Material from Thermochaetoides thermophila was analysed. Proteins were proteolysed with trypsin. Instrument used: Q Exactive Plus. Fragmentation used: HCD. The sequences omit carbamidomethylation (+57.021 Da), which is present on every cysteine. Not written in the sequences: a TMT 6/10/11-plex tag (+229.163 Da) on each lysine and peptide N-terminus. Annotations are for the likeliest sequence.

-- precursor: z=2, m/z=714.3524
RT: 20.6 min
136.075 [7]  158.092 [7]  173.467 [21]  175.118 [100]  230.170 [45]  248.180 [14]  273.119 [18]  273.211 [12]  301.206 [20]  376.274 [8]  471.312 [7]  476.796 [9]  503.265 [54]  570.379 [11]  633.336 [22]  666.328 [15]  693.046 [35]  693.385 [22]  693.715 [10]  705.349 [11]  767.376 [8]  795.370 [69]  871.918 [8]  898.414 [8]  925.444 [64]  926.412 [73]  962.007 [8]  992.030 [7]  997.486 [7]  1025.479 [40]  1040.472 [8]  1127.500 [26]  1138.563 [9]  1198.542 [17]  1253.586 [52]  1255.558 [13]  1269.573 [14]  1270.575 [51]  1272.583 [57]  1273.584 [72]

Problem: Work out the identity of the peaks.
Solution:
175.118 y1 +R
633.336 y5
925.444 y7 +YE
1040.472 y8 +D
1127.500 y9 +S
301.206 b1 +A
503.265 b3 +SD
666.328 b4 +Y
795.370 b5 +E
926.412 b6 +M
1025.479 b7 +V
1138.563 b8 +I
1253.586 b9 +D
158.092 y1-NH3
273.119 y2-NH3
273.211 a1
767.376 a5
898.414 a6
997.486 a7
705.349 p-H2O++
136.075 imm. Y
230.170 cleaved tag

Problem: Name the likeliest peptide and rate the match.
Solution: ASDYEMVIDR, 99%

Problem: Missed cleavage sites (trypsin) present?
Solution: Zero missed sites.

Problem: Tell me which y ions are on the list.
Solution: y1, y5, y7, y8 and y9.

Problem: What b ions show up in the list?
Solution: b1, b3, b4, b5, b6, b7, b8 and b9.